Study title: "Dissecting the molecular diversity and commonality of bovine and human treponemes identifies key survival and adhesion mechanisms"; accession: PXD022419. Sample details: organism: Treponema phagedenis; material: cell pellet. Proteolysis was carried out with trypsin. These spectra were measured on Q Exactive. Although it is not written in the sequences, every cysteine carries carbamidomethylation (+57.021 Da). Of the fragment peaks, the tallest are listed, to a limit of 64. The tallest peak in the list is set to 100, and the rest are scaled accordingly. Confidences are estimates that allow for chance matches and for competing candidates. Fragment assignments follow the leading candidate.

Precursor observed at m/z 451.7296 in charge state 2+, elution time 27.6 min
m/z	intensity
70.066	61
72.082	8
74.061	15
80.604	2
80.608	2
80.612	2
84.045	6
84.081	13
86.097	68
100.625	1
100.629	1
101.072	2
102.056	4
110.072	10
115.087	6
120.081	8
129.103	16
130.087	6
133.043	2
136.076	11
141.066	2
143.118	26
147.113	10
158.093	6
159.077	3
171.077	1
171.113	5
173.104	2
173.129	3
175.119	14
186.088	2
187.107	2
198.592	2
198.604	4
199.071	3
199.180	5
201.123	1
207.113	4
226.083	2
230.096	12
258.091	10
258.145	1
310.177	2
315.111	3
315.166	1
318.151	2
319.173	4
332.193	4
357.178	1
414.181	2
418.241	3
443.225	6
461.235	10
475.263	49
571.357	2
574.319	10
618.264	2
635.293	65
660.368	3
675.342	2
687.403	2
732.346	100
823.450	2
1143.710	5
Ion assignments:
175.119 → y1
319.173 → y3
418.241 → y4
475.263 → y5
635.293 → y6
318.151 → y6^2
732.346 → y7
171.113 → b2
158.093 → y1-NH3
618.264 → y6-NH3
143.118 → a2
187.107 → internal-VS
230.096 → internal-PC-CO
258.091 → internal-PC
315.111 → internal-PCG
414.181 → internal-PCGV
70.066 → imm(P)
72.082 → imm(V)
86.097 → imm(L/I)
133.043 → imm(C(cam))
Candidate sequences:
* GLPCGVSGR - 99%
PTMs: only the fixed ones
Molecular formula: C36H63N13O12S
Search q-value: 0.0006
Protein match: Probable tRNA sulfurtransferase (thiI, A0A0B7H0W8)
Location: 171-179
Measured neutral mass: 901.445 Da
Stretches of unproven order: G1-L2, S7-G8